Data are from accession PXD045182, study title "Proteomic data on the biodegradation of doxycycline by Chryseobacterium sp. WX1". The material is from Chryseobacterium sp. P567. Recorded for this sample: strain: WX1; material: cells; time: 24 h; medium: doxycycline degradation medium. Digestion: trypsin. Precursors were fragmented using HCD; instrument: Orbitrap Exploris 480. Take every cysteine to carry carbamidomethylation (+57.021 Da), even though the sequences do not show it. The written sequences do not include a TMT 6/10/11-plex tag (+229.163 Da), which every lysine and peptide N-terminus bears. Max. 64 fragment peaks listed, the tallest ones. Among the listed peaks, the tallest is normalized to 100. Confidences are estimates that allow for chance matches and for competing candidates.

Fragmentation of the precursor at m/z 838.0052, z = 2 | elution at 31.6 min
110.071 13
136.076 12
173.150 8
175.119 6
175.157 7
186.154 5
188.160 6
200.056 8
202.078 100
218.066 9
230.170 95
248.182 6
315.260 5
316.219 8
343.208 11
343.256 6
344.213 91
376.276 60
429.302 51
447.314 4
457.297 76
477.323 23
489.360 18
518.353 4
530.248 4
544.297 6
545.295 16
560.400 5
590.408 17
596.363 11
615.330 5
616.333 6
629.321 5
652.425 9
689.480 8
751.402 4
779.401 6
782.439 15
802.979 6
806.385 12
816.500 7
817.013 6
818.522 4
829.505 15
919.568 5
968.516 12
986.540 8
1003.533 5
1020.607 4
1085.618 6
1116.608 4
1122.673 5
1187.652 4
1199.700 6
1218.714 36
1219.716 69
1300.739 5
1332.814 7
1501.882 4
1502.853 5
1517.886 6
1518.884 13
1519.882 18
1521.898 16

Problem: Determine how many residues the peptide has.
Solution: 11 amino acid residues.

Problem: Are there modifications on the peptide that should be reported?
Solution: No.

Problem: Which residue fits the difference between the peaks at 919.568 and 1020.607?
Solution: With a residue mass of 101.048, threonine (T) matches the gap of 101.039.

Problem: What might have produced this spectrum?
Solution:
* NIPTTTEVLTK: near certain, 99%

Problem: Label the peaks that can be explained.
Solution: intact tag = 230.170, a1 = 316.219, b1 = 344.213, y1 = 376.276, a2 = 429.302, b2 = 457.297, y2 = 477.323, internal PTTTE = 530.248, y3 = 590.408, y4 = 689.480, y5 = 818.522, y6 = 919.568, b7-H2O = 968.516, b7 = 986.540, y7 = 1020.607, y9 = 1218.714

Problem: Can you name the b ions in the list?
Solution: b1, b2 and b7.

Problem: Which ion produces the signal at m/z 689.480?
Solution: Peak m/z 689.480 -> y4: the last 4 residues (VLTK), charge 1+.